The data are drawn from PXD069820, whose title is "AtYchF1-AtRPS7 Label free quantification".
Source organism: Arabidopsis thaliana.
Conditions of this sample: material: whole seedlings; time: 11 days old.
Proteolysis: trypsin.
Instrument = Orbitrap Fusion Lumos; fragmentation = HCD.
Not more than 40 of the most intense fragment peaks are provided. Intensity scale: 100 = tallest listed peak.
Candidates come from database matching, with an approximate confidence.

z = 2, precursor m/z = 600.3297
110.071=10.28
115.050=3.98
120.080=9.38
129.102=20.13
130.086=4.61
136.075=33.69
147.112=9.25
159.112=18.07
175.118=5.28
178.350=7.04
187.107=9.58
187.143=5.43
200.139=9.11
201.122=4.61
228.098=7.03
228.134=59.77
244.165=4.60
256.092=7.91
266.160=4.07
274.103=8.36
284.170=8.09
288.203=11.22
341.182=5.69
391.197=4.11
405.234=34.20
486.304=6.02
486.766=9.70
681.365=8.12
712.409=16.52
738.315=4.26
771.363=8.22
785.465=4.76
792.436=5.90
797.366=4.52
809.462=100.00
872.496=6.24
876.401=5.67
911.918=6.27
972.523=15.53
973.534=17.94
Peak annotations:
809.462: y7
228.134: b2
405.234: y7 2+
136.075: imm(Y)
129.102: y1-H2O
973.534: y8 isotope
712.409: y6
972.523: y8
486.766: y8 2+
147.112: y1
200.139: a2
792.436: y7-NH3
130.086: y1-NH3
391.197: b3
115.050: b1
What it could be:
- [Carbamyl]-ALYPPRPTNK (80%)
- none of these (20%)